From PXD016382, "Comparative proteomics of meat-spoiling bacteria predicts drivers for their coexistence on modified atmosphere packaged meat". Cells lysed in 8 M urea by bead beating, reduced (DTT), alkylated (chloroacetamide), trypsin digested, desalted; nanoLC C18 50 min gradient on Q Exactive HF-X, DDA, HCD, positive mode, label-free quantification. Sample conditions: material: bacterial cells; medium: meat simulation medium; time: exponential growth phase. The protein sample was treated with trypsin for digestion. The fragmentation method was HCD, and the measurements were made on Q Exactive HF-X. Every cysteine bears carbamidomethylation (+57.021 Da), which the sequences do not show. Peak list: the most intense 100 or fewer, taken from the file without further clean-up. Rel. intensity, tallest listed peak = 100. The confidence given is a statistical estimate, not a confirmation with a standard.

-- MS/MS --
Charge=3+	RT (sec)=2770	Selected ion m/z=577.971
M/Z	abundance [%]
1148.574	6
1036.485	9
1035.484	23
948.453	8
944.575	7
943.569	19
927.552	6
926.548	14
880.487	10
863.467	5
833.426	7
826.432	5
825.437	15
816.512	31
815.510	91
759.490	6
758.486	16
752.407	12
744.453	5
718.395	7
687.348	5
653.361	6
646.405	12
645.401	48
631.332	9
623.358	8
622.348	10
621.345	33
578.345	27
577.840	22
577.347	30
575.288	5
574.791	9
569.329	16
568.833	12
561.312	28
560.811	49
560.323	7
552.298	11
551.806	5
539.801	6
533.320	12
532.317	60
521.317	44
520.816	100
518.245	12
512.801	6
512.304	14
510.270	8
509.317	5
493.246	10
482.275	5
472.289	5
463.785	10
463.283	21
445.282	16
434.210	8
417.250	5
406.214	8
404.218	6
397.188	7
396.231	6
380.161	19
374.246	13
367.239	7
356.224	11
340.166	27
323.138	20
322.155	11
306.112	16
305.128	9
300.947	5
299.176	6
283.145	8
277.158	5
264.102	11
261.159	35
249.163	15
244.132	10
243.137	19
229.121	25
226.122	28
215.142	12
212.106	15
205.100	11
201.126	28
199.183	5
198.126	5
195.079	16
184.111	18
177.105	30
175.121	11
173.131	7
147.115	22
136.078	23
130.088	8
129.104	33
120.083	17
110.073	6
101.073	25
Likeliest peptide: VELELLSDDTENAKR (probable, 90%)
PTMs: none
Elemental formula: C72H122N20O29
Monoisotopic mass: 1730.8687 Da
Precursor neutral mass: 1730.891 Da
Order taken from the database: V1-E2, L3-E4, T10-K14
Fragment assignments:
m/z 201.126: a2
m/z 229.121: b2
m/z 1035.484: y9
m/z 518.245: y9++
m/z 175.121: y1
m/z 631.332: y11++
m/z 574.791: y10++
m/z 1036.485: y9 M+1
m/z 948.453: y8
m/z 718.395: y6
m/z 833.426: y7
m/z 1148.574: y10
m/z 575.288: y10++ M+1
m/z 687.348: y12-NH3++
Likely also present: NPQGLISALNK (2+, m/z 577.84): y1 147.115, b2 212.106, y2 261.159, b3 340.166, y3 374.246, b4 397.188, y4 445.282, y5 532.317, b6 623.358, y6 645.401, y7 758.486, y8 815.510, y9 943.569